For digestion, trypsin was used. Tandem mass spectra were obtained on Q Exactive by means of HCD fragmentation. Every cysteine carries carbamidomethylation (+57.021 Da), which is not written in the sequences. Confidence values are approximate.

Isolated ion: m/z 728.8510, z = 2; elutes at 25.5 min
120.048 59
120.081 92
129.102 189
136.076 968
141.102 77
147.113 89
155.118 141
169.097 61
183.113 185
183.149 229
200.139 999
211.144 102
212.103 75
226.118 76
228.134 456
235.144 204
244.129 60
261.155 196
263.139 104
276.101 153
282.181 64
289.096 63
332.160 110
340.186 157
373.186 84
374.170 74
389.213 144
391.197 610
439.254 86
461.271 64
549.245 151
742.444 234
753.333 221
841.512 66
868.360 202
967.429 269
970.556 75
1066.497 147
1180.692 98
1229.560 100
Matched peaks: 120.08 (imm(F)), 129.10 (y1-H2O), 136.08 (imm(Y)), 147.11 (y1), 200.14 (a2), 228.13 (b2), 235.14 (YV-CO internal), 244.13 (y2-NH3), 261.16 (y2), 263.14 (YV internal), 289.10 (CGA internal), 373.19 (b3-H2O), 374.17 (b3-NH3), 389.21 (y4), 391.20 (b3), 549.25 (y5), 753.33 (y7), 868.36 (y8), 967.43 (y9), 1066.50 (y10), 1229.56 (y11)
Assignment: NLYVVDGFCGANK 0.99
Mods: only the fixed ones | Error: +4.0 ppm | Intensity explained: 72% | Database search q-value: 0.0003 | Neutral mass: 1455.687 Da | Order not fixed by the main ion series: N1-L2, G7-F8, G10-A11